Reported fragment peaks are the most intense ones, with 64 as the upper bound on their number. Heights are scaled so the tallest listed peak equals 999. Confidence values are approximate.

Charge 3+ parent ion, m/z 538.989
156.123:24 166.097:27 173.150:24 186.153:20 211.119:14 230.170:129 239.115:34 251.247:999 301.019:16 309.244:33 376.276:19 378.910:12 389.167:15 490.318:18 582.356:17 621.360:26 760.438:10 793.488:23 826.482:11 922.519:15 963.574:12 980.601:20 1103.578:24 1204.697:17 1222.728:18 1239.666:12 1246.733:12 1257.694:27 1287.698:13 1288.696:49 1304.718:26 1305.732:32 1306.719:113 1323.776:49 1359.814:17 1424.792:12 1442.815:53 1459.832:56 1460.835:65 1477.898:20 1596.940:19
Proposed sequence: HTLEK[+229.1629]RMNK[+229.1629] (80%) or none of these (20%)
Neutral mass: 1613.945 Da
Fragment assignments:
mz,ion
211.119,a2
230.170,cleaved tag
239.115,b2
376.276,y1
490.318,y2
621.360,y3
760.438,y4-NH3
1239.666,b8
1246.733,y6-NH3
1359.814,y7-NH3
1477.898,y8

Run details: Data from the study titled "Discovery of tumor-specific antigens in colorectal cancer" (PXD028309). Biological source: Homo sapiens. The peptides result from digestion with trypsin. Source instrument: Orbitrap Exploris 480.